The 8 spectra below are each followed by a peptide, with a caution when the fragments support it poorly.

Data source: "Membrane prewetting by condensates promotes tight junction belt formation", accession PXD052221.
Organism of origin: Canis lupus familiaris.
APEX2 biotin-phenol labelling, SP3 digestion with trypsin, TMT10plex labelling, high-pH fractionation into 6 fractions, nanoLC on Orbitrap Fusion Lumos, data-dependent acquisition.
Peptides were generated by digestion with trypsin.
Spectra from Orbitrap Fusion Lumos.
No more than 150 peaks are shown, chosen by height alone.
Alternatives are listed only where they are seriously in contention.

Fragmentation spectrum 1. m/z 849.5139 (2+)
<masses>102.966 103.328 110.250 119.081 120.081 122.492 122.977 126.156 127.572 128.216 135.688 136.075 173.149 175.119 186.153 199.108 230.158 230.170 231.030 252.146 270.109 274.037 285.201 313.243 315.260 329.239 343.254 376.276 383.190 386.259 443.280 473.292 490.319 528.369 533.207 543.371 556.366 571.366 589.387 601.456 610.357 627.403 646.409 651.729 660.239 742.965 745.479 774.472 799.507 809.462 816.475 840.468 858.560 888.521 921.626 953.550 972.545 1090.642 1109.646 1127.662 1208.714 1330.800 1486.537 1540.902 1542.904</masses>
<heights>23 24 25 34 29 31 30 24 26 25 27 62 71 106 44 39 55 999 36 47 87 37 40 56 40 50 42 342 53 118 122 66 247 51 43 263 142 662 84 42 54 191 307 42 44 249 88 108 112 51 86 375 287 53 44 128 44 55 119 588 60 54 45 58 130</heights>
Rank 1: (tmt)-LK(succ)PGDLVGVNK(tmt)
ID confidence: probable
Molecular formula: C71[13C]8H134N16[15N]2O22
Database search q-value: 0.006
Annotated peaks: 230.170 (whole tag) | 270.109 (int PGD) | 315.260 (a1) | 343.254 (b1) | 376.276 (y1) | 383.190 (int K(succ)PG) | 473.292 (y2-NH3) | 490.319 (y2) | 543.371 (a2) | 571.366 (b2) | 589.387 (y3) | 646.409 (y4) | 745.479 (y5) | 840.468 (b5) | 858.560 (y6) | 953.550 (b6) | 1109.646 (b8) | 1127.662 (y9) | 1208.714 (b9)

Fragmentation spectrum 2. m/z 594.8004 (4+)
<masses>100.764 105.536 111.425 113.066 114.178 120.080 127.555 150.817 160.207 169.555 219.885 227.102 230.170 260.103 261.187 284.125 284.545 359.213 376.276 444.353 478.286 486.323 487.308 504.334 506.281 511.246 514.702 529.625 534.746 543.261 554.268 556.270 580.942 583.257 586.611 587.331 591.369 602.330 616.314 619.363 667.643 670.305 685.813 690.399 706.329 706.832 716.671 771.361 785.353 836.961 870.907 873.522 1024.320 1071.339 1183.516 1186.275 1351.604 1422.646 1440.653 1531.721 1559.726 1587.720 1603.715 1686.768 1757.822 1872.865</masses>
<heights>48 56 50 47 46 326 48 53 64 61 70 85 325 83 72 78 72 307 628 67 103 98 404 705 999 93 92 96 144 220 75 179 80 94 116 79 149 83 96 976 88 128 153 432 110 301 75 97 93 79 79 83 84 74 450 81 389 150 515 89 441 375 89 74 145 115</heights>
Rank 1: (tmt)-EFLPEGQDVSAFVADQK(tmt) with a calcium ion in place of two protons (+37.947 Da); the site is not settled
ID confidence: probable
Annotated peaks: 120.080 (imm F) | 230.170 (whole tag) | 359.213 (b1) | 376.276 (y1) | 478.286 (a2) | 486.323 (y2-H2O) | 487.308 (y2-NH3) | 504.334 (y2) | 506.281 (b2) | 591.369 (a3) | 602.330 (y3-NH3) | 619.363 (b3) | 690.399 (y4) | 870.907 (y14-NH3++) | 1183.516 (b8) | 1351.604 (b10-H2O) | 1422.646 (b11-H2O) | 1440.653 (b11) | 1559.726 (a12) | 1587.720 (b12) | 1757.822 (b14) | 1872.865 (b15)

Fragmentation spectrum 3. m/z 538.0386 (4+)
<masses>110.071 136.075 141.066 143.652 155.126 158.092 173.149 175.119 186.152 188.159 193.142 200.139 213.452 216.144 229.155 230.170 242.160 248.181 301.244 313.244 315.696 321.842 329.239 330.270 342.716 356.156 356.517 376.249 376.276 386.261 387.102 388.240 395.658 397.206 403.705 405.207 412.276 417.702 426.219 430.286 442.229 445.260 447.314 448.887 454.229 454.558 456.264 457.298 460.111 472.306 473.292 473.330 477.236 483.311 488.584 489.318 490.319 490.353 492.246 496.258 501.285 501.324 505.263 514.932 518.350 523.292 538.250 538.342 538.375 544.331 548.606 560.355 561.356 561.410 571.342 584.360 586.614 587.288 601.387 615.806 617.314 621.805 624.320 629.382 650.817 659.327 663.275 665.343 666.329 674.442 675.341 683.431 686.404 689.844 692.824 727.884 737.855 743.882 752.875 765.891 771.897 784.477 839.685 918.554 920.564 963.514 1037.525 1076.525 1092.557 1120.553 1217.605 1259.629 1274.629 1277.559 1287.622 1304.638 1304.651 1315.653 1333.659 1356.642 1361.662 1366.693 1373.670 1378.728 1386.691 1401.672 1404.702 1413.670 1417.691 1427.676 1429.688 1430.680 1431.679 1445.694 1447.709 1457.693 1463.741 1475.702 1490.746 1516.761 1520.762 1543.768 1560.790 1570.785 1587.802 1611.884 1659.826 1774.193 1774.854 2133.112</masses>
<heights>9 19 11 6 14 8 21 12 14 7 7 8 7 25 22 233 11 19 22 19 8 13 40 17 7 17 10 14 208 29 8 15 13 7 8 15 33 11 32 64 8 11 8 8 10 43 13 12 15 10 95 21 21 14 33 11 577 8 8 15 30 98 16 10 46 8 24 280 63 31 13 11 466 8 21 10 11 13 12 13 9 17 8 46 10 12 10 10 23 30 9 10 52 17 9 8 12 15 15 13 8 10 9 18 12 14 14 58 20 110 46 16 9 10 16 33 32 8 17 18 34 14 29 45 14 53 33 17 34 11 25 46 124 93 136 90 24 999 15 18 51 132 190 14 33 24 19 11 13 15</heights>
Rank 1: (tmt)-VTAQGPGLEPSGNIANK(tmt) plus a calcium ion in place of two protons (+37.947 Da), site not determined
ID confidence: probable
Annotated peaks: 230.170 (whole tag) | 301.244 (a1) | 329.239 (b1) | 356.156 (int PSGN) | 376.276 (y1) | 412.276 (b2-H2O) | 430.286 (b2) | 472.306 (y2-H2O) | 473.292 (y2-NH3) | 473.330 (a3) | 483.311 (b3-H2O) | 490.319 (y2) | 501.324 (b3) | 544.331 (y3-NH3) | 561.356 (y3) | 601.387 (a4) | 629.382 (b4) | 674.442 (y4) | 686.404 (b5) | 1092.557 (a9) | 1120.553 (b9) | 1217.605 (b10) | 1287.622 (b11-NH3) | 1304.638 (b11) | 1333.659 (a12) | 1361.662 (b12) | 1366.693 (y11) | 1447.709 (a13) | 1457.693 (b13-H2O) | 1463.741 (y12) | 1475.702 (b13) | 1520.762 (y13) | 1570.785 (b14-H2O) | 1659.826 (b15)

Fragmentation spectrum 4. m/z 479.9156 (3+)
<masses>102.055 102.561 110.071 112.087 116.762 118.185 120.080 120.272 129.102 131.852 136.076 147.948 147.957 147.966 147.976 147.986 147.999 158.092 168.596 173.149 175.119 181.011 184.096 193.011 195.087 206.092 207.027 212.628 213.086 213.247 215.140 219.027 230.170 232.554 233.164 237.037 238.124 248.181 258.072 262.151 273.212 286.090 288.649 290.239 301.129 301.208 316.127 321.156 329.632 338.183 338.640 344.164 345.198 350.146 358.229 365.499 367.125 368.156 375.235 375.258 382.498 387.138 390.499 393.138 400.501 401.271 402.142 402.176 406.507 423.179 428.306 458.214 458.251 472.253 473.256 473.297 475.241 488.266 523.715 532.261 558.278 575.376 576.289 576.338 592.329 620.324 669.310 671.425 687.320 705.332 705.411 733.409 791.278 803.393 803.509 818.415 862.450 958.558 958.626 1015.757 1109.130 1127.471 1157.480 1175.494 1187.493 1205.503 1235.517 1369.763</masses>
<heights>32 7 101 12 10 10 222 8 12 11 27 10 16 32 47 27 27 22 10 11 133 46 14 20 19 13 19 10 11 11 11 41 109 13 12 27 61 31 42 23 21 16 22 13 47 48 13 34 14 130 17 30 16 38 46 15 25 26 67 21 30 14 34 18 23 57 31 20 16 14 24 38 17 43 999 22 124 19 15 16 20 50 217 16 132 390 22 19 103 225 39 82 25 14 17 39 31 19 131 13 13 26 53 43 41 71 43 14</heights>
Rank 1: (tmt)-AGDFLETHYR
ID confidence: favoured
Annotated peaks: 102.055 (imm E) | 110.071 (imm H) | 112.087 (imm R-NH3) | 120.080 (imm F) | 136.076 (imm Y) | 158.092 (y1-NH3) | 175.119 (y1) | 230.170 (whole tag) | 238.124 (y3++) | 273.212 (a1) | 288.649 (y4++) | 301.129 (int HY) | 301.208 (b1) | 321.156 (y2-NH3) | 338.183 (y2) | 344.164 (y5-H2O++) | 350.146 (int ETH-H2O) | 358.229 (b2) | 368.156 (int ETH) | 402.176 (int THY) | 458.214 (y3-NH3) | 473.256 (b3) | 475.241 (y3) | 558.278 (y4-H2O) | 576.289 (y4) | 592.329 (a4) | 620.324 (b4) | 687.320 (y5-H2O) | 705.332 (y5) | 705.411 (a5) | 733.409 (b5) | 818.415 (y6) | 862.450 (b6)

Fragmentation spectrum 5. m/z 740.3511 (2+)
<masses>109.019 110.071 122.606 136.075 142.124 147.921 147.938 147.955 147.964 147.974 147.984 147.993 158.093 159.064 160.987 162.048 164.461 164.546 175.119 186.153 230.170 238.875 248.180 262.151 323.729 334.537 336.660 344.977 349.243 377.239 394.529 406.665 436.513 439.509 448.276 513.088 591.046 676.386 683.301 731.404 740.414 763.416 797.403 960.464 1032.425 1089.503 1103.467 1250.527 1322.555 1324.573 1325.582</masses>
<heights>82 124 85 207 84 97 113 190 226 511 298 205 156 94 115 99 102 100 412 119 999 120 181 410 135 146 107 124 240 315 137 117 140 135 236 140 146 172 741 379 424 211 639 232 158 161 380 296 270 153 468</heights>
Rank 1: (tmt)-FAYADYEESR
ID confidence: secure
Molecular formula: C64[13C]4H95N14[15N]O22
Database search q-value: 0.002
Specificity: one end was not made by the enzyme
Annotated peaks: 136.075 (imm Y) | 158.093 (y1-NH3) | 175.119 (y1) | 230.170 (whole tag) | 262.151 (y2) | 349.243 (a1) | 377.239 (b1) | 448.276 (b2) | 683.301 (y5) | 797.403 (b5) | 960.464 (b6) | 1032.425 (y8) | 1089.503 (b7) | 1103.467 (y9)

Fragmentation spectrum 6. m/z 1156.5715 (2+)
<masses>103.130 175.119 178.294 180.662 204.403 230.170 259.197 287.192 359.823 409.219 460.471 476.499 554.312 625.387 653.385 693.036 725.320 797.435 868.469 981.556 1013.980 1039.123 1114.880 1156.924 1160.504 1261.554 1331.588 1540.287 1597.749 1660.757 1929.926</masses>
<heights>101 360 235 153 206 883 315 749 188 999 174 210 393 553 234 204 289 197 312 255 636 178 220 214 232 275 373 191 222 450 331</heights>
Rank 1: (tmt)-GPP(ox)GVSGALATYAAENSDSFR
ID confidence: outside chance
Annotated peaks: 175.119 (y1) | 230.170 (whole tag) | 259.197 (a1) | 287.192 (b1) | 409.219 (y3) | 554.312 (b4) | 625.387 (a5) | 653.385 (b5) | 725.320 (y6) | 797.435 (b7) | 868.469 (b8) | 981.556 (b9) | 1331.588 (y12)

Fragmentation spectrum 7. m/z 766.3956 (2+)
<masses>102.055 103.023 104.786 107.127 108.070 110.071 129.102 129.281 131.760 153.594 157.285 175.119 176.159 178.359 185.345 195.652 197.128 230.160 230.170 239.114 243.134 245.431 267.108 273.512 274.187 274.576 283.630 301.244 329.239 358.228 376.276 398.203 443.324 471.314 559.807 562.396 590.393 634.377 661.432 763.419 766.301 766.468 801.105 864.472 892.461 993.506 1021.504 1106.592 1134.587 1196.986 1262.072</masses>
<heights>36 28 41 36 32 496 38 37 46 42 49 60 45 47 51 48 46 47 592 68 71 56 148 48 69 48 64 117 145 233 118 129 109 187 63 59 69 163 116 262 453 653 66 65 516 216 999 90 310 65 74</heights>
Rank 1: (tmt)-QLYEEEIHEL
ID confidence: secure
Molecular formula: C66[13C]4H107N14[15N]O23
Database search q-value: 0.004
Specificity: one end was not made by the enzyme
Annotated peaks: 102.055 (imm E) | 110.071 (imm H) | 230.170 (whole tag) | 239.114 (int HE-CO) | 243.134 (y2-H2O) | 267.108 (int HE) | 358.228 (b1) | 398.203 (y3) | 471.314 (b2) | 634.377 (b3) | 763.419 (b4) | 864.472 (a5) | 892.461 (b5) | 993.506 (a6) | 1021.504 (b6) | 1106.592 (a7) | 1134.587 (b7)

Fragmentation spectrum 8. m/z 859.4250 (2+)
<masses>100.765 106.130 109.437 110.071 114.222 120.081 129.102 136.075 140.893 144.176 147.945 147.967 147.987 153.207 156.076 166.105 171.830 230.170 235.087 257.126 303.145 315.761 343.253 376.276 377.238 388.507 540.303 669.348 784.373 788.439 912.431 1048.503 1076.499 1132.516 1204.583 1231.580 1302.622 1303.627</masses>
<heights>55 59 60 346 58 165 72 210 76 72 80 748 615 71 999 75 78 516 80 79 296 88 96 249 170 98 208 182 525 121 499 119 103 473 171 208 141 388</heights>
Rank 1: (tmt)-FYEDQYGVALFH
ID confidence: secure
Molecular formula: C80[13C]4H113N16[15N]O22
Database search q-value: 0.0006
Specificity: one end was not made by the enzyme
Annotated peaks: 110.071 (imm H) | 120.081 (imm F) | 136.075 (imm Y) | 156.076 (y1) | 230.170 (whole tag) | 303.145 (y2) | 377.238 (b1) | 540.303 (b2) | 669.348 (b3) | 784.373 (b4) | 912.431 (b5) | 1132.516 (b7) | 1231.580 (b8) | 1302.622 (b9)